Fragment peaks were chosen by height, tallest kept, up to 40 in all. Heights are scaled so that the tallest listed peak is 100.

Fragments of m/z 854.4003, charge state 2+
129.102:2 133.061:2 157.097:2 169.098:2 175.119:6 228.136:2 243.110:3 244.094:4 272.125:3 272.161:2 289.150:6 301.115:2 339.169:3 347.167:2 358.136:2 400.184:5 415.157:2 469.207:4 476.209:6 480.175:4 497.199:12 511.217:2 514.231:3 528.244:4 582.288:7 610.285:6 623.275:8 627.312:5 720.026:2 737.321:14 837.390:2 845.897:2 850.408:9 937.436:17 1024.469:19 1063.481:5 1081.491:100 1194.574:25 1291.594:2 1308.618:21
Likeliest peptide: VGDQNLGSSLNFED[Carbamidomethyl]R
ID confidence: moderate
Interpreted peaks: {"a(2)": 129.102, "b(2)": 157.097, "y(1)": 175.119, "internal NL": 228.136, "internal QN": 243.110, "internal DQ": 244.094, "b(3)": 272.125, "internal GDQ": 301.115, "y(2)": 347.167, "internal DQN": 358.136, "b(4)": 400.184, "internal GDQN": 415.157, "y(3)": 476.209, "b(5)-NH3": 497.199, "b(5)": 514.231, "b(6)-NH3": 610.285, "y(4)": 623.275, "b(6)": 627.312, "y(5)": 737.321, "p-NH3^2": 845.897, "y(6)": 850.408, "y(7)": 937.436, "y(8)": 1024.469, "y(9)-H2O": 1063.481, "y(9)": 1081.491, "y(10)": 1194.574, "y(11)-NH3": 1291.594, "y(11)": 1308.618}

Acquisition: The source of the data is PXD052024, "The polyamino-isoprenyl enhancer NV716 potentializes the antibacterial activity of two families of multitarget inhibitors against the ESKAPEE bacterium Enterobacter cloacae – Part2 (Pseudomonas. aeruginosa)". In terms of species, the sample is from Pseudomonas aeruginosa BWHPSA046. Recorded for this sample: strain: PAO1; material: total cell lysate; extract: streptavidin enrichment of desthiobiotin-clicked proteins. Proteins were digested with trypsin. Source instrument: Q Exactive Plus. Peaks come from MaxQuant's processed lists, in which most multiply charged fragments are given as 1+.